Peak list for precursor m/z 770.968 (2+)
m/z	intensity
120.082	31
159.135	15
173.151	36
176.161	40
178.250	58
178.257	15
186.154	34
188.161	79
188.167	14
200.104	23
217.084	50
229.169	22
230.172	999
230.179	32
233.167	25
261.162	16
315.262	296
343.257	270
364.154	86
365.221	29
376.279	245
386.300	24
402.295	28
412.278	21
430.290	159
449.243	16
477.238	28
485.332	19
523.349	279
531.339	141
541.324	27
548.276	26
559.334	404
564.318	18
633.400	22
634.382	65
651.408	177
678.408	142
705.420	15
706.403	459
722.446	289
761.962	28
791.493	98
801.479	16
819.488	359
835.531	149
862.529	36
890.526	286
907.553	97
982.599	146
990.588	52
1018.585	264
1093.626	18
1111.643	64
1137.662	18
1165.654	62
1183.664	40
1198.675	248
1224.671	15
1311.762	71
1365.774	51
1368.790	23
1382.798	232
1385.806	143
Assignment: [TMT6plex]-ISEFLAQFK[TMT6plex]
P(correct): 99%
Modifications: a TMT 6/10/11-plex tag on the N-terminus and a TMT 6/10/11-plex tag on K9
Formula: C68[13C]8H119N13[15N]2O18
Monoisotopic mass: 1539.9067 Da
Bonds covered: 8 of 8
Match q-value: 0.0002
Protein: PAS domain-containing protein (Dhaf_2274, B8FSU4)
Species: Desulfitobacterium hafniense
Order taken from the database: none
Annotation:
120.082	31	imm. F
159.135	15	n/a
173.151	36	n/a
176.161	40	n/a
178.250	58	n/a
178.257	15	n/a
186.154	34	n/a
188.161	79	n/a
188.167	14	n/a
200.104	23	int(AQ)
217.084	50	int(SE)
229.169	22	n/a
230.172	999	whole tag
230.179	32	n/a
233.167	25	int(FL-CO)
261.162	16	int(FL)
315.262	296	a1
343.257	270	b1
364.154	86	int(SEF)
365.221	29	n/a
376.279	245	y1
386.300	24	n/a
402.295	28	a2
412.278	21	b2-H2O
430.290	159	b2
449.243	16	n/a
477.238	28	int(SEFL)
485.332	19	n/a
523.349	279	y2
531.339	141	a3
541.324	27	b3-H2O
548.276	26	n/a
559.334	404	b3
564.318	18	n/a
633.400	22	y3-H2O
634.382	65	y3-NH3
651.408	177	y3
678.408	142	a4
705.420	15	y4-NH3
706.403	459	b4
722.446	289	y4
761.962	28	precursor-H2O++
791.493	98	a5
801.479	16	b5-H2O
819.488	359	b5
835.531	149	y5
862.529	36	a6
890.526	286	b6
907.553	97	n/a
982.599	146	y6
990.588	52	a7
1018.585	264	b7
1093.626	18	y7-H2O
1111.643	64	y7
1137.662	18	a8
1165.654	62	b8
1183.664	40	n/a
1198.675	248	y8
1224.671	15	n/a
1311.762	71	n/a
1365.774	51	n/a
1368.790	23	n/a
1382.798	232	n/a
1385.806	143	n/a

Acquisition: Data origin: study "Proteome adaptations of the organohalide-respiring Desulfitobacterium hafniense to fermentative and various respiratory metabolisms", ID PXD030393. The sample derives from Desulfitobacterium hafniense DCB-2. Experimental condition: strain: DCB-2; material: cells; extract: OFF-Gel peptide fraction; fraction: 07. Proteins were digested with trypsin. The mass spectrometer used was Orbitrap Fusion Lumos, with HCD as the fragmentation method.